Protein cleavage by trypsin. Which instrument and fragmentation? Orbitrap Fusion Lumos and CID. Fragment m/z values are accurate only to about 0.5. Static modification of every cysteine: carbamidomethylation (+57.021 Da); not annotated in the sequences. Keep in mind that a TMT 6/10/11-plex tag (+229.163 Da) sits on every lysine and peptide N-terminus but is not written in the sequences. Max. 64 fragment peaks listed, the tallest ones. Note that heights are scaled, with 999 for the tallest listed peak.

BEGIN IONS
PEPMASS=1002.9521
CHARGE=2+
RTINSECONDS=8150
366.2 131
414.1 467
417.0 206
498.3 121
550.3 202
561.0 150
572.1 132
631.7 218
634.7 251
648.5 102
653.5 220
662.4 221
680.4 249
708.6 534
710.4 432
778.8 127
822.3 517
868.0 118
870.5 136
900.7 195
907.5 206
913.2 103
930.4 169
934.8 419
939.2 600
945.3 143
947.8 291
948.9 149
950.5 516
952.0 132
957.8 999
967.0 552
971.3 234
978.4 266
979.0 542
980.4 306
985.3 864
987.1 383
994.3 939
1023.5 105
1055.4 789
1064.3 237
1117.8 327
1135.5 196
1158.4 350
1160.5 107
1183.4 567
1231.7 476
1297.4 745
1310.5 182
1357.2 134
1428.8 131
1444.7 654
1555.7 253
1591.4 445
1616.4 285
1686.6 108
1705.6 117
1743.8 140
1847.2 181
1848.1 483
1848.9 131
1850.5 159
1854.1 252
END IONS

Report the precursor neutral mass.
(m/z − 1.00728) × 2 = 2003.890 Da.

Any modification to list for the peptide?
No reportable modification.

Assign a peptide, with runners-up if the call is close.
ALFFNQGQCCCAGSR
Certainty: 0.99

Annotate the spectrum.
414.1  b2
550.3  y5
680.4  a4
708.6  b4
710.4  y6
822.3  b5
950.5  b6
994.3  precursor-18(2+)
1055.4  y9
1135.5  b8
1183.4  y10
1297.4  y11
1444.7  y12
1591.4  y13
1686.6  b12 or y14-18
1743.8  b13

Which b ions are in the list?
b2, b4, b5, b6, b8 and b13.

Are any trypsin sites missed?
Zero missed sites.

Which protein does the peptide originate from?
Aldehyde dehydrogenase, mitochondrial (Aldh2, P11884), residues 312 to 326.